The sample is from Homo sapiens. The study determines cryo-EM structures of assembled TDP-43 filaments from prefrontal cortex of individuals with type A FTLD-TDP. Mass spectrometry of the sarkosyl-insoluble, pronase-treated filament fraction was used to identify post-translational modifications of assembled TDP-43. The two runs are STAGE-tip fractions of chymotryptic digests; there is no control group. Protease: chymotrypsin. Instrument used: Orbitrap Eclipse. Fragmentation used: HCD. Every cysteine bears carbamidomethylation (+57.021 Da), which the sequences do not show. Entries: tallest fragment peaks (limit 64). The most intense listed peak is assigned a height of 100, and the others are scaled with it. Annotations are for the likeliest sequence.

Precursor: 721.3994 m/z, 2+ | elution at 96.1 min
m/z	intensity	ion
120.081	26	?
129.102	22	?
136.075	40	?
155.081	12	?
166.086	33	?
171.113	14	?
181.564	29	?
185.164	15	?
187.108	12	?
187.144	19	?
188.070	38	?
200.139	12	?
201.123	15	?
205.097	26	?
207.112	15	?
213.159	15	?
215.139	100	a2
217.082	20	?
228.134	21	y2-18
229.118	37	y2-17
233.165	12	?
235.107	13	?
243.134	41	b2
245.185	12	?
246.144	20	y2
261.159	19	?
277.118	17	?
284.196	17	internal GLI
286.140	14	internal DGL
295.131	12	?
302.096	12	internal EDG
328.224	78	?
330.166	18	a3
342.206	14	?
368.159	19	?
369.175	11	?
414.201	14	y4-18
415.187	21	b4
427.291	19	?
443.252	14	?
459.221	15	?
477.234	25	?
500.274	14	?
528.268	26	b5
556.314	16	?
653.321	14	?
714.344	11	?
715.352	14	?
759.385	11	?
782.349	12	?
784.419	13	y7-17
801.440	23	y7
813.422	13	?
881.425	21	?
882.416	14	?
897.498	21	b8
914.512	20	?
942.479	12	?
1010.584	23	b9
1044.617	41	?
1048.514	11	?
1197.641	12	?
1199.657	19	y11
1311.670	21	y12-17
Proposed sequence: LEDGLIKQIGENL
Probability: 0.99
Elemental formula: C63H108N16O22
Precursor error: +1.3 ppm
Intensity explained: 34%
Bond coverage: 7 of 12
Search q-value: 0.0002
Source protein: Dihydropyrimidinase-related protein 1 (CRMP1, Q14194)
Species: Homo sapiens
Precursor neutral mass: 1440.784 Da
Order not shown by the fragments: L1-E2, D3-G4, K7-Q8, G10-E11, N12-L13